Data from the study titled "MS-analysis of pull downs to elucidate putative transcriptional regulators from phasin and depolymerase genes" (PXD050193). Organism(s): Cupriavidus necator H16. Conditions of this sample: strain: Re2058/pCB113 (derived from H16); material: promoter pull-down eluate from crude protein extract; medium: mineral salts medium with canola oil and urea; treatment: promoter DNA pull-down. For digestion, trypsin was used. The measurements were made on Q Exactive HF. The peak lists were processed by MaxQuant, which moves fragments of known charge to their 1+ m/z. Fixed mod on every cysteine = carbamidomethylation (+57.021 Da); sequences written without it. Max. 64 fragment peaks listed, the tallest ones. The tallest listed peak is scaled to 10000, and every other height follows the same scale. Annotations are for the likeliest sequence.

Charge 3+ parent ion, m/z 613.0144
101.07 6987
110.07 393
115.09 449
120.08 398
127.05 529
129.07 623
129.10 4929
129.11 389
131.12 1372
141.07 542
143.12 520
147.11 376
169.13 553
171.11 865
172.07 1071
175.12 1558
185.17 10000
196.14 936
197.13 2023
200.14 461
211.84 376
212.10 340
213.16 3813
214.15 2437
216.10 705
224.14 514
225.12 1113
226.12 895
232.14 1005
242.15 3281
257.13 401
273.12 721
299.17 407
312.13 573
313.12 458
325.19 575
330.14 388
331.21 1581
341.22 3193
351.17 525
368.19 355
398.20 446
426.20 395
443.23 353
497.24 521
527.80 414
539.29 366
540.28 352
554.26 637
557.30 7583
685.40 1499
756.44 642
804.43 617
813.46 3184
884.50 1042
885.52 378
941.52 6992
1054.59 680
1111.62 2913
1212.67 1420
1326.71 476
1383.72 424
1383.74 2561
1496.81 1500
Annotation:
- 101.07: immonium Q
- 129.07: internal-GA
- 129.11: immonium R
- 143.12: internal-LG-CO
- 171.11: internal-LG
- 172.07: internal-GN
- 175.12: y1
- 185.17: a2
- 200.14: internal-AK
- 213.16: b2
- 214.15: internal-LQ-CO
- 216.10: internal-NT
- 232.14: y2
- 242.15: internal-LQ
- 257.13: internal-GAGA
- 273.12: internal-GNT
- 299.17: internal-QLG
- 330.14: internal-GNTG
- 331.21: y3
- 341.22: b3
- 443.23: y4-NH3
- 527.80: y11++
- 540.28: y5-NH3
- 557.30: y5
- 685.40: y6
- 756.44: y7
- 804.43: y17-NH3++
- 813.46: y8
- 884.50: y9
- 941.52: y10
- 1054.59: y11
- 1111.62: y12
- 1212.67: y13
- 1326.71: y14
- 1383.74: y15
- 1496.81: y16
Suggested sequence: VLQLGNTGLGAGAKPEVGR (prob. 99%)
Modifications: none
Chemical formula: C79H137N25O25
Monoisotopic mass: 1836.0217 Da
Precursor error: -0.2 ppm
Intensity explained: 77%
Bonds covered: 16 of 18
Protein: Cell division protein FtsZ (ftsZ, Q0K6M9)
Protein's organism: Cupriavidus necator
Observed mass: 1836.021 Da